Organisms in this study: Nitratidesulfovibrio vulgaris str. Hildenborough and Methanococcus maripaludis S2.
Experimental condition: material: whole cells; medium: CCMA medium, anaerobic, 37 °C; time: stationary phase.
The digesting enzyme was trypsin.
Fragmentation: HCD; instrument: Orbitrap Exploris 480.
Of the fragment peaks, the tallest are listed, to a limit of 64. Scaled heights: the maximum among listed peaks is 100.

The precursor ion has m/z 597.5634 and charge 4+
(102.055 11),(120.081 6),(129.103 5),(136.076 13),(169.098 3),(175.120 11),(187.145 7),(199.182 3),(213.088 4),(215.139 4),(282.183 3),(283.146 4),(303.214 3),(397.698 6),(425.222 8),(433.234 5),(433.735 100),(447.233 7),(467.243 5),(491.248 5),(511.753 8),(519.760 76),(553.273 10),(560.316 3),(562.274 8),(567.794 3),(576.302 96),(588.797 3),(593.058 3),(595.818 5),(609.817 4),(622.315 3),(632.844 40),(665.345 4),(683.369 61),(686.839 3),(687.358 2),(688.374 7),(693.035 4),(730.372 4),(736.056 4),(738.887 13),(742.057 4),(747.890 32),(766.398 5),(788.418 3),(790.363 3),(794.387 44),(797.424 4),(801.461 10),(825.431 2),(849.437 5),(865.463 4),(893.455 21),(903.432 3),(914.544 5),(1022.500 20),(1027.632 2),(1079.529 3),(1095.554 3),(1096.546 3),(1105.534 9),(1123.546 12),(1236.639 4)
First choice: YFRPTEVETLLGDPTRAHER (0.99)
PTMs: none
Theoretical neutral mass: 2386.2030 Da
Share of listed intensity explained: 88%
Protein: GDP-mannose 4,6-dehydratase (gmd, Q72EX0)
Protein positions: 320-339
Species: Nitratidesulfovibrio vulgaris
Residues whose order the peaks leave open: P4-T5, P14-E19
Interpreted peaks:
175.120  y1
433.735  y7^2
491.248  y8^2
519.760  y9^2
576.302  y10^2
632.844  y11^2
683.369  y12^2
747.890  y13^2
797.424  y14^2
693.035  y18^3
742.057  y19^3
467.243  b3
665.345  b5
794.387  b6
397.698  b6^2
893.455  b7
447.233  b7^2
1022.500  b8
511.753  b8^2
1123.546  b9
562.274  b9^2
1236.639  b10
849.437  y7-NH3
425.222  y7-NH3^2
567.794  y10-NH3^2
738.887  y13-H2O^2
788.418  y14-H2O^2
1105.534  b9-H2O
553.273  b9-H2O^2
609.817  b10-H2O^2
283.146  a2
865.463  a7
1095.554  a9
593.058  parent-H2O^4
187.145  int. TL-CO
213.088  int. DP
215.139  int. TL
102.055  E immonium
120.081  F immonium
136.076  Y immonium
Apparently also in the isolation window: APLILQVSAGAR, charge 2, m/z 598.36; its peaks: b2 169.098, b3 282.183, y6 560.316, y7 688.374, y8 801.461, y9 914.544, y10 1027.632